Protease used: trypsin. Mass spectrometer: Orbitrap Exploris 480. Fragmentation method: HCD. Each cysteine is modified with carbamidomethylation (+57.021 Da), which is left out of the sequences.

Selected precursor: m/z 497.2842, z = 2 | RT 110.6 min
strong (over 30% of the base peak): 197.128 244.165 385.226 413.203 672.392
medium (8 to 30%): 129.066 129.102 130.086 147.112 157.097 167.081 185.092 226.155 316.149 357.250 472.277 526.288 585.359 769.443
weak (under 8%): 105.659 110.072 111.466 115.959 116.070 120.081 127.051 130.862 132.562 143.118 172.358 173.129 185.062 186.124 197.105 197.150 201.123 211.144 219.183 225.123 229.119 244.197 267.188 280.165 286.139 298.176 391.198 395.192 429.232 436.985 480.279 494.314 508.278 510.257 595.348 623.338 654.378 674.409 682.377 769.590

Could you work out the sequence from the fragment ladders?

A precursor at m/z 497.2842 with charge 2+ means a neutral mass of 992.554 Da.

y fragments, read from the C-terminus, starting with one water and one proton (19.018):
y1 147.112: +128.094 = K
y2 244.165: +97.053 = P
y3 357.250: +113.085 = L/I
y4 472.277: +115.027 = D
y5 585.359: +113.082 = L/I
y6 672.392: +87.033 = S
y7 769.443: +97.051 = P
Going from the last y ion to the whole peptide (MH+): 224.12 = residues not identified by this step

These steps get as far as {224.12}PSLDLPK, leaving the gaps open. Read L as L or I.

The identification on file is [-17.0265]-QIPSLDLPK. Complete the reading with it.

Gap 224.12 -> [-17.0265]-QI (224.116)
The whole peptide comes to 992.554 Da, against 992.554 measured.

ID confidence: 99%
Assigned peaks:
| m/z | ion |
|---|---|
| 129.102 | y1-H2O |
| 130.086 | y1-NH3 |
| 147.112 | y1 |
| 157.097 | int(PS-CO) |
| 167.081 | int(PS-H2O) |
| 173.129 | int(SL-CO) |
| 185.092 | int(PS) |
| 197.128 | a2 |
| 201.123 | int(SL) |
| 211.144 | int(IP) |
| 225.123 | b2 |
| 226.155 | y2-H2O |
| 229.119 | int(LD) |
| 244.165 | y2 |
| 280.165 | int(IPS-H2O) |
| 298.176 | int(IPS) |
| 316.149 | int(SLD) |
| 357.250 | y3 |
| 385.226 | y7²⁺ |
| 391.198 | b4-H2O |
| 413.203 | int(PSLD) |
| 429.232 | int(SLDL) |
| 472.277 | y4 |
| 526.288 | int(PSLDL) |
| 585.359 | y5 |
| 623.338 | int(PSLDLP) |
| 654.378 | y6-H2O |
| 672.392 | y6 |
| 769.443 | y7 |